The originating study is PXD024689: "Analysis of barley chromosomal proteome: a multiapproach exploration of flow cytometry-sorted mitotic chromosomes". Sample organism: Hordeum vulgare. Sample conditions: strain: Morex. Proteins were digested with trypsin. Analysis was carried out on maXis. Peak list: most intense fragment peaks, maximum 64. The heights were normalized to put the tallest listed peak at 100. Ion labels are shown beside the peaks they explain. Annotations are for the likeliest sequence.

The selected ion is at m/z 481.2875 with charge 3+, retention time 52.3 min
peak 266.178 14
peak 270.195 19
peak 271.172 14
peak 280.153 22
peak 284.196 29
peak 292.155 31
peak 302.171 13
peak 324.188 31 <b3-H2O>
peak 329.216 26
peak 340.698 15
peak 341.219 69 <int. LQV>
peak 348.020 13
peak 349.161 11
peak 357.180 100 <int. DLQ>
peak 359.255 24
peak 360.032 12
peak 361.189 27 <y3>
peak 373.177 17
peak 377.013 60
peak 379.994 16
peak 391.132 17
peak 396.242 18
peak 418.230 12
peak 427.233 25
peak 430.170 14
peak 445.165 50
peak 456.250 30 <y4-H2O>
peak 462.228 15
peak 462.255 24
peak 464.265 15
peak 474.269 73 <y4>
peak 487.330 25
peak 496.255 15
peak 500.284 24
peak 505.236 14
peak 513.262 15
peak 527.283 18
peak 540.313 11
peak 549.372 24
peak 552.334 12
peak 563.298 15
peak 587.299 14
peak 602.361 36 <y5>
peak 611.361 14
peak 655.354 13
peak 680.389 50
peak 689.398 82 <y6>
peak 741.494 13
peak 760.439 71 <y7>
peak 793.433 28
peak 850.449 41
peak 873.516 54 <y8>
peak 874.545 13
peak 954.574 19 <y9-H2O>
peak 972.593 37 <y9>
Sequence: IDLQVLASKLEGR (98%)
Modifications: none
Formula: C63H112N18O20
Precursor mass error: +7.4 ppm
Backbone bonds with an ion: 7 of 12
Protein's organism: Hordeum vulgare
Order not shown by the fragments: I1-Q4, E11-R13